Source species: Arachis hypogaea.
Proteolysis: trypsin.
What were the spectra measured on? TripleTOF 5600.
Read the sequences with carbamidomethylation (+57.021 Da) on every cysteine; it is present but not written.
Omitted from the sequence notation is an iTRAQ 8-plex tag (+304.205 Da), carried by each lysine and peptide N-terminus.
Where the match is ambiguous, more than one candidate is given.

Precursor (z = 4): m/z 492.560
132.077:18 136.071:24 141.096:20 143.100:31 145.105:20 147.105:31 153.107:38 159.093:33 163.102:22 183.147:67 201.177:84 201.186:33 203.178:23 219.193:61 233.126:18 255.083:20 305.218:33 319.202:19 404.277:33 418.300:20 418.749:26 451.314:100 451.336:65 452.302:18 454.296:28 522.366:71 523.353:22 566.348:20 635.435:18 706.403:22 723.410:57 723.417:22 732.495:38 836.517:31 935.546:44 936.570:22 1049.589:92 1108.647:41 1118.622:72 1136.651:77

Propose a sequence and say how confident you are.
FRDLVNSVPLAK - 0.99

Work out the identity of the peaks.
b4 2+ 418.749
y1 451.314
y8 2+ 566.348
y3 635.435
b3 723.410
b10 2+ 723.417
y4 732.495
b5 935.546
b6 1049.589
b7-H2O 1118.622
b7 1136.651

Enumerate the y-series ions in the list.
y1, y3, y4 and y8.

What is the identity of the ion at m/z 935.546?
The peak at m/z 935.546 comes from b5, that is, the first 5 residues (FRDLV), charge 1+.

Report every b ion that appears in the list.
b3, b4, b5, b6, b7 and b10.